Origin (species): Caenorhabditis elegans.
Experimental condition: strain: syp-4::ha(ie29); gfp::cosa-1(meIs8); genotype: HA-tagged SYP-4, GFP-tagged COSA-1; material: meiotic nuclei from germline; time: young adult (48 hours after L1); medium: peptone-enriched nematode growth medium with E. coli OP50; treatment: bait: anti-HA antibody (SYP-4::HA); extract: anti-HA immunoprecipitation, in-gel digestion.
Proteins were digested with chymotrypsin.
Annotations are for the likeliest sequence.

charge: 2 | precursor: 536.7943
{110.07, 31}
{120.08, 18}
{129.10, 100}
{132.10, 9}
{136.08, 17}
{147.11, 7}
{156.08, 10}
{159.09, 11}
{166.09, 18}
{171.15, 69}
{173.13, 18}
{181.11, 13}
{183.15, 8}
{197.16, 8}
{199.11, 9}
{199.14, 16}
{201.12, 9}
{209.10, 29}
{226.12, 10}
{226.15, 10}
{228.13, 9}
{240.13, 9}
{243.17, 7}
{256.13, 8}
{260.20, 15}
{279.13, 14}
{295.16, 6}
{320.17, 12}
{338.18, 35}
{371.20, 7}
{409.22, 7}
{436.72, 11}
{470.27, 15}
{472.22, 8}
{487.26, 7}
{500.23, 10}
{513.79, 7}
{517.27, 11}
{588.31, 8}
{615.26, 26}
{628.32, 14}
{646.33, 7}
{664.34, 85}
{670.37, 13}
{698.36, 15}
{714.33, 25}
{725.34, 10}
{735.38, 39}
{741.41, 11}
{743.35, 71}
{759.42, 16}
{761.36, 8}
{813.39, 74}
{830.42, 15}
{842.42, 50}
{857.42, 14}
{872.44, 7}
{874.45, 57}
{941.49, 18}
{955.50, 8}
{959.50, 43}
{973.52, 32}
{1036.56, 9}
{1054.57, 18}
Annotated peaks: 132.10 y1 +L, 260.20 y2 +K, 759.42 y6, 874.45 y7 +D, 973.52 y8 +V, 487.26 y8^2, 199.14 b2 +VV, 470.27 b4 +DR, 698.36 b6 +PM, 813.39 b7 +D, 941.49 b8 +K, 243.17 y2-NH3, 741.41 y6-H2O, 371.20 y6-H2O^2, 857.42 y7-NH3, 955.50 y8-H2O, 171.15 a2, 670.37 a6, 472.22 int(PMDK), 500.23 int(DRPM)
ID: VVDRPMDKL
Confidence: 0.99
Not ruled out: none in contention
Mods: none; Calculated monoisotopic mass: 1071.5747 Da; Precursor mass error: -0.6 ppm; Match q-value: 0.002; Organism: Caenorhabditis elegans; Observed mass: 1071.574 Da; Termini: one end was not made by the enzyme; Stretches of unproven order: P5-M6